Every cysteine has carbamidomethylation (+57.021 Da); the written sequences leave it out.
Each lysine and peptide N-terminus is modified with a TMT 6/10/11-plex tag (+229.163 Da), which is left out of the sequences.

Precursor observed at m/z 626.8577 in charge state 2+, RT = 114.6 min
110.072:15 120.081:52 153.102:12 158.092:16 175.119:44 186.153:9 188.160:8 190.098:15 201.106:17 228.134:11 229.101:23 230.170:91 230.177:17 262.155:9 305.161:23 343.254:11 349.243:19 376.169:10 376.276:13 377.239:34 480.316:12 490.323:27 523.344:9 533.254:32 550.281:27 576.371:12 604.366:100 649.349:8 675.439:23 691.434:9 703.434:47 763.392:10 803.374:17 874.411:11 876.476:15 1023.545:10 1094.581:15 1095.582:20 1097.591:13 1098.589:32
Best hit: FLNVPMFR
Confidence in the match: 99%
Elemental formula: C57[13C]4H94N13[15N]O12S
Error: +0.6 ppm
Intensity explained: 71%
From protein: Exportin-1 (XPO1, O14980)
Residues: 254-261
Species: Homo sapiens
Neutral mass: 1251.701 Da
Stretches of unproven order: P5-F7
Peak identities:
110.072 15 unassigned
120.081 52 imm F
153.102 12 unassigned
158.092 16 y1-NH3
175.119 44 y1
186.153 9 unassigned
188.160 8 unassigned
190.098 15 unassigned
201.106 17 internal-PM-CO
228.134 11 internal-LN
229.101 23 internal-PM
230.170 91 intact tag
230.177 17 unassigned
262.155 9 unassigned
305.161 23 y2-NH3
343.254 11 unassigned
349.243 19 a1
376.169 10 internal-PMF
376.276 13 unassigned
377.239 34 b1
480.316 12 unassigned
490.323 27 b2
523.344 9 unassigned
533.254 32 y4-NH3
550.281 27 y4
576.371 12 a3
604.366 100 b3
649.349 8 y5
675.439 23 a4
691.434 9 unassigned
703.434 47 b4
763.392 10 y6
803.374 17 unassigned
874.411 11 unassigned
876.476 15 y7
1023.545 10 unassigned
1094.581 15 unassigned
1095.582 20 unassigned
1097.591 13 unassigned
1098.589 32 unassigned

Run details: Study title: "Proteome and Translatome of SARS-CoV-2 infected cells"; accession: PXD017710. Sample origin: Homo sapiens. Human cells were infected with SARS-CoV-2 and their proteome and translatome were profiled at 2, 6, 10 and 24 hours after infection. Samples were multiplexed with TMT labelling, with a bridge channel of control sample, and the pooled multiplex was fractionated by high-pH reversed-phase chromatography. Sample details: run type: fraction series; material: cells; fraction: 8. Protease used: trypsin. Spectra were recorded on Q Exactive HF using HCD fragmentation.